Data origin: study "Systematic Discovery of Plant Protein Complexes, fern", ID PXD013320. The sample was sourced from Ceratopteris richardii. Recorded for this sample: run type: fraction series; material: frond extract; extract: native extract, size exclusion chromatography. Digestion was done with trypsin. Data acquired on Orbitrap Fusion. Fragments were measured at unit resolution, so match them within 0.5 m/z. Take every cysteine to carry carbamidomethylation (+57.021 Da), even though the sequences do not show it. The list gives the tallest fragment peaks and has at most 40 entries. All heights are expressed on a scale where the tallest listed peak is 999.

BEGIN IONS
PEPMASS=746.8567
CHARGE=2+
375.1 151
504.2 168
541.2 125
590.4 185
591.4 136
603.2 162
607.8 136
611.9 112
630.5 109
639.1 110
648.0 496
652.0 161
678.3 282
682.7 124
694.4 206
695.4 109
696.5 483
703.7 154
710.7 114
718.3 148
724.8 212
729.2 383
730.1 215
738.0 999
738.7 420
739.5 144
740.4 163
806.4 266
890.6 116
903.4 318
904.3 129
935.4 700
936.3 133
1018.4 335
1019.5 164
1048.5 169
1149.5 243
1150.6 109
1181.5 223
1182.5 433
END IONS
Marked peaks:
- y4+, 375.1
- y5+, 504.2
- b5+, 590.4
- y6+, 603.2
- y11++, 648.0
- y12++, 696.5
- p-H2O++, 738.0
- p-NH3++, 738.7
- y7+, 740.4
- y8+, 903.4
- y8+ M+1, 904.3
- y9+, 1018.4
- y9+ M+1, 1019.5
- y10+, 1181.5
Possible sequences:
1. TPLYDYHVENGGK (very high)
Mods: none
Elemental formula: C67H97N17O22
Monoisotopic mass: 1491.6994 Da
Share of listed intensity explained: 46%
Cleavages seen: 9 of 12
Protein match: Aminomethyltransferase (KP509_22G062500, A0A8T2S6V1)
Protein positions: 48-60
Observed mass: 1491.699 Da
Residues the ladder does not order: N10-K13